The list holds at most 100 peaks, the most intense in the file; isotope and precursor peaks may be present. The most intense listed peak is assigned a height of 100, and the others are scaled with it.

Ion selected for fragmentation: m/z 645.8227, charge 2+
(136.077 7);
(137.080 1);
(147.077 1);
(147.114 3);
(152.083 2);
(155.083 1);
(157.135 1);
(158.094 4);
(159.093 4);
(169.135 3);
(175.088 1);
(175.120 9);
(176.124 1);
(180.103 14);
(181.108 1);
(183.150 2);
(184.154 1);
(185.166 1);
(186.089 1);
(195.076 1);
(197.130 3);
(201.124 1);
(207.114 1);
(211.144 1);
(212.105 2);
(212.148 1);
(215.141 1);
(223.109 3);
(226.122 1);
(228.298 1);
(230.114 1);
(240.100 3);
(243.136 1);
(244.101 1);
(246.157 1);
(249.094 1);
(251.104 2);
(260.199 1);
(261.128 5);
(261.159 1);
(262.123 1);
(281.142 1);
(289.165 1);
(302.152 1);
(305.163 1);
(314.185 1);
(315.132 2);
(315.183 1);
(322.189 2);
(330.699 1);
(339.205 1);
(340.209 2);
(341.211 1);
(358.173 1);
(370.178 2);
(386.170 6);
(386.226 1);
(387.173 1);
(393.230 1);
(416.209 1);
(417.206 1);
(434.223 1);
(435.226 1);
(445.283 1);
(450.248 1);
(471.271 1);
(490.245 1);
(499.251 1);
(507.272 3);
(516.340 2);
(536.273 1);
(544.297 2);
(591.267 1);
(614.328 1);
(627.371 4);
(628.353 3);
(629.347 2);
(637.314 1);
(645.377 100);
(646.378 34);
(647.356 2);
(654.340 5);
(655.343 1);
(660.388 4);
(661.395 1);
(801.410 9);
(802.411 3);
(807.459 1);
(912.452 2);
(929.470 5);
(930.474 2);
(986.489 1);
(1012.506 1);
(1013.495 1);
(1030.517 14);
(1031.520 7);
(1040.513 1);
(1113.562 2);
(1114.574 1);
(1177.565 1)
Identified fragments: y1 175.120, y2 246.157, y3 393.230, y4 507.272, y5 654.340, y6 801.410, y7 929.470, y8 1030.517, b2 261.128, y1-NH3 158.094, y4-NH3 490.245, y8-H2O 1012.506, y8-NH3 1013.495, y9-CH4SO 1113.562, b2-CH4SO 197.130, precursor-NH3^2 637.314, y1 isotope 176.124, y5 isotope 655.343, y6 isotope 802.411, y7 isotope 930.474, y8 isotope 1031.520, y9-CH4SO isotope 1114.574
Rank 1: IM(+15.99)TQFFNFAR - confident, 99%
Modified residues: oxidation on M2; Monoisotopic mass: 1289.6227 Da; Precursor error: +6.3 ppm; Matched intensity: 23%; Bonds covered: 8 of 9; Specificity: one end was not made by the enzyme; Residues the ladder does not order: I1-M2

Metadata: The material is from Bombyx mori. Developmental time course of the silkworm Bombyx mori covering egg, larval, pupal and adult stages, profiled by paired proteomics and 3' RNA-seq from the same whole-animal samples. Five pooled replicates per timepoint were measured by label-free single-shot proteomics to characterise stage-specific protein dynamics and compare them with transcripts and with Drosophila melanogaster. The digestion used trypsin. Fragmentation was carried out by HCD, with Orbitrap Exploris 480 as the instrument.